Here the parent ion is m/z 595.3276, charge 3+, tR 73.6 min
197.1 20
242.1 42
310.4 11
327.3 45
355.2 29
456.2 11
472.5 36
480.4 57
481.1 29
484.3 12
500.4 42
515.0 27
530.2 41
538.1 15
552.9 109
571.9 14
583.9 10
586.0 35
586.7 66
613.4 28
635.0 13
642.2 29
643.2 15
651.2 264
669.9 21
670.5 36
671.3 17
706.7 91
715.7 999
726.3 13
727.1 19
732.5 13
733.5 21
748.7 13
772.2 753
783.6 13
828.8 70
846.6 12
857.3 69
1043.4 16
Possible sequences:
1) AGLLEEIDMAKIPNAAK 0.99
Modifications: none | Chemical formula: C78H134N20O25S | Calculated mass: 1782.9550 Da | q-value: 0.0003 | From protein: Extracellular solute-binding protein (E0H31_30880, A0A8G2MPQ5) | Species: Rhizobium leguminosarum | Order not fixed by the main ion series: E6-D8, M9-I12, P13-K17
Marked peaks:
  242.1 b3
  327.3 a4
  355.2 b4
  472.5 y9++
  484.3 b5
  500.4 y5
  515.0 y14+++
  552.9 y15+++
  651.2 y12++
  706.7 y13-H2O++
  715.7 y13++
  772.2 y14++
  857.3 y16++

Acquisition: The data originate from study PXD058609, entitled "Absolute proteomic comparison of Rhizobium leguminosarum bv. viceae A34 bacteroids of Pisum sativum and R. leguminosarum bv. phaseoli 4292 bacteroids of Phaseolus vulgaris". Recorded for this sample: material: root nodule bacteroids. Digestion: trypsin. Instrument and fragmentation method: LTQ Orbitrap, CID. MS2 resolution: low (0.5 m/z tolerance).